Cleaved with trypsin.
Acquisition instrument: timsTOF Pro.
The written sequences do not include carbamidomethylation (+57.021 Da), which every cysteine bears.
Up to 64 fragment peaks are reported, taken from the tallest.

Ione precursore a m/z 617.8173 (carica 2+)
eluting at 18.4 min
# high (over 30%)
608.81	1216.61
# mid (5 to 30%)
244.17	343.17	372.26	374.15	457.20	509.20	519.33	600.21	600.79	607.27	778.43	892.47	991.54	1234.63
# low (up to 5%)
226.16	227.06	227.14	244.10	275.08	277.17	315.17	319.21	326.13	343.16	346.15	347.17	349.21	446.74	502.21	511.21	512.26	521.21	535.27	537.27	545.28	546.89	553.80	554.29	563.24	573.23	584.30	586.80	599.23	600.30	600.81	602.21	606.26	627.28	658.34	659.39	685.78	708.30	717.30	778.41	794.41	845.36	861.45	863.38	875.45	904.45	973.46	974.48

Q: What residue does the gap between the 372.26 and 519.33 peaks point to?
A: The residue matching the gap of 147.07 is phenylalanine (F), residue mass 147.07.

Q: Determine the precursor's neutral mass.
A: 1233.620 Da, found by subtracting 1.00728 from the m/z and multiplying the difference by 2.

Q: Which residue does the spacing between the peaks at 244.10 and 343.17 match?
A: They sit 99.07 apart, and that matches valine (V) (residue mass 99.07).

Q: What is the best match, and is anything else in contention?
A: QDVNCVFKPK (0.99)

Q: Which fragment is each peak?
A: 608.81 is precursor-H2O++, 1234.63 is precursor, 519.33 is y4, 991.54 is y8, 244.17 is y2, 892.47 is y7, 778.43 is y6, 457.20 is b4, 600.21 is b5-NH3, 343.17 is b3, 374.15 is VNC internal, 372.26 is y3, 227.06 is b2-NH3, 226.16 is y2-H2O, 845.36 is b7-H2O, 875.45 is y7-NH3, 326.13 is b3-NH3, 599.23 is b5-H2O, 446.74 is y7++, 545.28 is y9-NH3++, 227.14 is y2-NH3, 973.46 is b8-H2O, 315.17 is a3, 244.10 is b2, 863.38 is b7

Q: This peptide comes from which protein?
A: DUF992 domain-containing protein (BruAb1_0727, Q57E32), residues 64 to 73.